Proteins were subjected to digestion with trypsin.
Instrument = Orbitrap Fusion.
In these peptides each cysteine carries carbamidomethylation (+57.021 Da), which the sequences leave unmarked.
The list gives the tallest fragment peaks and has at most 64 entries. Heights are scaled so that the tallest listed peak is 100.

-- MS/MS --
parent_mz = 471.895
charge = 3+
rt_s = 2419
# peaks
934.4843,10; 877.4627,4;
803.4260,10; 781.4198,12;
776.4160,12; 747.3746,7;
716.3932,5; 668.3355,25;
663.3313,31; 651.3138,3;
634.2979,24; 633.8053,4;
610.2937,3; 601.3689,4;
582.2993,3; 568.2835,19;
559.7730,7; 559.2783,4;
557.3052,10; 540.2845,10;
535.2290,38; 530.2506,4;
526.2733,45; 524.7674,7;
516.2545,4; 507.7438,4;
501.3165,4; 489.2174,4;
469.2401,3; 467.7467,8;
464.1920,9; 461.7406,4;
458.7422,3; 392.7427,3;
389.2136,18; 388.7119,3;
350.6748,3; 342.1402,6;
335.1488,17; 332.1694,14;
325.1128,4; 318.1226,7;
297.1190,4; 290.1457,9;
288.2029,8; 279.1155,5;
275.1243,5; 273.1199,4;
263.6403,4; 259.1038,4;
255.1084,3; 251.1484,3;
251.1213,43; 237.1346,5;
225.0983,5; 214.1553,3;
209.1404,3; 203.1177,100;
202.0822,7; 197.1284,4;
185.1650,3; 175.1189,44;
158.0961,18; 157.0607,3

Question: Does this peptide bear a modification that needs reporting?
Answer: No modification to report.

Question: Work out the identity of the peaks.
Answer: 175.1189 (y1), 290.1457 (y2), 389.2136 (y3), 526.2733 (y4), 263.6403 (y4^2), 663.3313 (y5), 332.1694 (y5^2), 776.4160 (y6), 388.7119 (y6^2), 877.4627 (y7), 934.4843 (y8), 467.7467 (y8^2), 524.7674 (y9^2), 568.2835 (y10^2), 633.8053 (y11^2), 279.1155 (b2), 273.1199 (y2-NH3), 458.7422 (y8-H2O^2), 516.2545 (y9-NH3^2), 559.2783 (y10-H2O^2), 559.7730 (y10-NH3^2), 251.1213 (a2), 202.0822 (internal-SN), 209.1404 (internal-HV-CO), 237.1346 (internal-HV), 251.1484 (internal-LH), 259.1038 (internal-SNG), 275.1243 (internal-HH), 489.2174 (internal-HHVD)

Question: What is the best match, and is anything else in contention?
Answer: FMSNGTLHHVDR
Est. probability: 99%

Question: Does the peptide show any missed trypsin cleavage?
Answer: Zero missed sites.

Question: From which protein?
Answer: Elongation factor 4 (lepA, Q5LUS0, Ruegeria pomeroyi), residues 228 to 239.

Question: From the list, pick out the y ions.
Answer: y1, y2, y3, y4, y5, y6, y7, y8, y9, y10 and y11.

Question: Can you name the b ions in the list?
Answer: b2.